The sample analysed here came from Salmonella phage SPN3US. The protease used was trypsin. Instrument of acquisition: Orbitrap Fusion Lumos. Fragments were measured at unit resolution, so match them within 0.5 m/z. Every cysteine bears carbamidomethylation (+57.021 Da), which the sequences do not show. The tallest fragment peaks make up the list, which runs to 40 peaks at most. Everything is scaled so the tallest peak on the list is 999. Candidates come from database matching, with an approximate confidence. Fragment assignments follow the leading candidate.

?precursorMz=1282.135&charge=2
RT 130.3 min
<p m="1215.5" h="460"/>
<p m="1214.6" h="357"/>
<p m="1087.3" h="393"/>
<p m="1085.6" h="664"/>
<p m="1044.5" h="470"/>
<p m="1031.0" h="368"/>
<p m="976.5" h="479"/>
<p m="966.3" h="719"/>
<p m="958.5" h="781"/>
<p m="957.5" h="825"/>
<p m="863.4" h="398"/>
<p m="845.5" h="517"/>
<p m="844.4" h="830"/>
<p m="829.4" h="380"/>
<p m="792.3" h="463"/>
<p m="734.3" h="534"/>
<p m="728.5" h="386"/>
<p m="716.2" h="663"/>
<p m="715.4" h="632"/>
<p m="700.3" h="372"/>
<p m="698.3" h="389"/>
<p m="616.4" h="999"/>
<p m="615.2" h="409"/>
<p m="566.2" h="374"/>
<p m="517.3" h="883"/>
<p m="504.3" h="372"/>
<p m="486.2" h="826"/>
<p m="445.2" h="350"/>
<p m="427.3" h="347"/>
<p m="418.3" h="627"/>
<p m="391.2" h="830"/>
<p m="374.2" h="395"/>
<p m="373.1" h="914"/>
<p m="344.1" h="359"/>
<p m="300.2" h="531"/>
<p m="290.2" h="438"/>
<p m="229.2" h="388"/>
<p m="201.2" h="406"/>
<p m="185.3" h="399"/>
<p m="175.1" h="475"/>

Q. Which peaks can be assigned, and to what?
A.
- y(1), 175.1
- b(2), 290.2
- b(3)-18, 373.1
- b(3), 391.2
- y(3), 418.3
- b(4)-18, 486.2
- b(4), 504.3
- y(4), 517.3
- y(5), 616.4
- y(6), 715.4
- b(6), 734.3
- b(7)-18, 829.4
- y(7), 844.4
- y(7) M+1, 845.5
- y(8), 957.5
- y(16)^2, 966.3
- b(8), 976.5
- y(9), 1085.6
- y(10), 1214.6

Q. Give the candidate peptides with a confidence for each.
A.
#1 ECTLETLEEMLEKLEVVVNER: 99%

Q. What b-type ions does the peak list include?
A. b2, b3, b4, b6 and b8.

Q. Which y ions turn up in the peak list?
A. y1, y3, y4, y5, y6, y7, y8, y9, y10 and y16.

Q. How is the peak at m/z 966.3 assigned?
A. That peak, m/z 966.3, is y(16)^2: the last 16 residues (TLEEMLEKLEVVVNER), charge 2+.

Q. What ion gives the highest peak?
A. m/z 616.4, ion y(5), the last 5 residues (VVNER), charge 1+.